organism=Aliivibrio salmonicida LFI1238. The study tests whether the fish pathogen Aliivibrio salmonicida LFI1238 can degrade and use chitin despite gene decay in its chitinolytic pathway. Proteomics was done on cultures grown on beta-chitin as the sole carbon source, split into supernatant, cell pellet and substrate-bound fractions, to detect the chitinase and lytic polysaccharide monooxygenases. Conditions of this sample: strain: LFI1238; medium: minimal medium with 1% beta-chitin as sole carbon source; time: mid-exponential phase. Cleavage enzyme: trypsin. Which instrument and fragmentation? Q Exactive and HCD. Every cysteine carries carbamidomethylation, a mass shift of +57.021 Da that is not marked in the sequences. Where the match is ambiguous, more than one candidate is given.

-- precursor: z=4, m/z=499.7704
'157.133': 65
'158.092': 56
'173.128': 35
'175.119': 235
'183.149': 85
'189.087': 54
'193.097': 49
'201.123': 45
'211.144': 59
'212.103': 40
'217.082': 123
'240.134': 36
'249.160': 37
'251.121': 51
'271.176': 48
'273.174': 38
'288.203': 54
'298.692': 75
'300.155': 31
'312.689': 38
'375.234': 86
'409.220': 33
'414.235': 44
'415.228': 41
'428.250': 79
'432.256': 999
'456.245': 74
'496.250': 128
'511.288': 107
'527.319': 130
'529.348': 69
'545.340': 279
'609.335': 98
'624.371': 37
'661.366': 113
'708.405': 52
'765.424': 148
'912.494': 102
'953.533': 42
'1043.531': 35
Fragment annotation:
| m/z | ion |
|---|---|
| 158.092 | y1-NH3 |
| 173.128 | internal-LS-CO |
| 175.119 | y1 |
| 189.087 | internal-SE-CO |
| 201.123 | internal-LS |
| 211.144 | b2-NH3 |
| 217.082 | internal-SE |
| 271.176 | y2-NH3 |
| 273.174 | y5²⁺ |
| 288.203 | y2 |
| 312.689 | b6²⁺ |
| 375.234 | y3 |
| 414.235 | b4 |
| 415.228 | y4-NH3 |
| 428.250 | internal-KADI |
| 432.256 | y4 |
| 527.319 | b5 |
| 545.340 | y5 |
| 624.371 | b6 |
| 708.405 | y6 |
| 765.424 | y7 |
| 912.494 | y8 |
| 953.533 | b9 |
| 1043.531 | y9 |
Assignment: VKADIPLSEMFGYIGSLR
Assignment confidence: 0.99
Chemical formula: C91H146N22O26S
Calculated monoisotopic mass: 1995.0499 Da
Precursor mass error: +1.3 ppm
Backbone bonds with an ion: 12 of 17
Species: Aliivibrio salmonicida
Measured neutral mass: 1995.052 Da
Likely also present: LADFEEALLSYAR, 3+, precursor 499.92. Ions: b3 300.155, y3 409.220, y4 496.250, y5 609.335